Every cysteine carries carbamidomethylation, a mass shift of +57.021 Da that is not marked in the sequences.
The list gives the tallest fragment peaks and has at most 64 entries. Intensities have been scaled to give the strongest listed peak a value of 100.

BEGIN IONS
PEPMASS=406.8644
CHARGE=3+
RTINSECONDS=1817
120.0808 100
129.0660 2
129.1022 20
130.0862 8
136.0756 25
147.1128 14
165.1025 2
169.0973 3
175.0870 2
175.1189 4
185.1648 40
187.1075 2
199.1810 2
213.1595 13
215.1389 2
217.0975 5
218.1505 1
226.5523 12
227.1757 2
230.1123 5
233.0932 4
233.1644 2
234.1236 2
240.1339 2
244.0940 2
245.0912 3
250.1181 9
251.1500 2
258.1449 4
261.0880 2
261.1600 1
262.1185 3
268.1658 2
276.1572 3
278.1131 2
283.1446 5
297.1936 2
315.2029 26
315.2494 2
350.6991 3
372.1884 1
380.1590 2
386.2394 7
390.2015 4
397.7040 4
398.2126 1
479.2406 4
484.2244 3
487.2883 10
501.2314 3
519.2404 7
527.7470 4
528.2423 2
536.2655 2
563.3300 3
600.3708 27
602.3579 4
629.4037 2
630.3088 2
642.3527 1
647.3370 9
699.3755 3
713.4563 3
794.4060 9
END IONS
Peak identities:
- y(1), 147.11
- y(2), 276.16
- y(3), 390.20
- y(4), 519.24
- y(5), 647.34
- y(6), 794.41
- y(6)++, 397.70
- y(7)++, 479.24
- y(8)++, 536.27
- b(2), 262.12
- y(1)-H2O, 129.10
- y(1)-NH3, 130.09
- y(2)-H2O, 258.14
- y(3)-H2O, 372.19
- y(4)-H2O, 501.23
- y(5)-NH3, 630.31
- y(8)-NH3++, 527.75
- b(2)-NH3, 245.09
- a(2), 234.12
- EN internal, 244.09
- NY-CO internal, 250.12
- NY internal, 278.11
- imm. F, 120.08
- imm. Y, 136.08
Putative IDs:
1. FNYFKENEK (prob. 99%)
Molecular formula: C57H79N13O17
Theoretical neutral mass: 1217.5717 Da
Error: -0.3 ppm
Organism: Fervidobacterium changbaicum
Termini: one end was not made by the enzyme
Order taken from the database: none

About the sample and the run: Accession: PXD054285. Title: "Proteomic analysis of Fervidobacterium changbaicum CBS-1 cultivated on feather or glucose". The sample analysed here came from Fervidobacterium changbaicum. Comparative shotgun proteomics of the thermophilic bacterium Fervidobacterium changbaicum CBS-1 grown anaerobically on chicken feather or glucose as sole carbon source. Cellular proteome and exoproteome were analysed to find enzymes involved in feather keratin degradation. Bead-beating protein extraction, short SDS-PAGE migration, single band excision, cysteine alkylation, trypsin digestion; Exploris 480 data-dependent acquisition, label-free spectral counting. Recorded for this sample: strain: CBS-1; genome: CP026721. Protein cleavage by trypsin. Spectrometer: Orbitrap Exploris 480.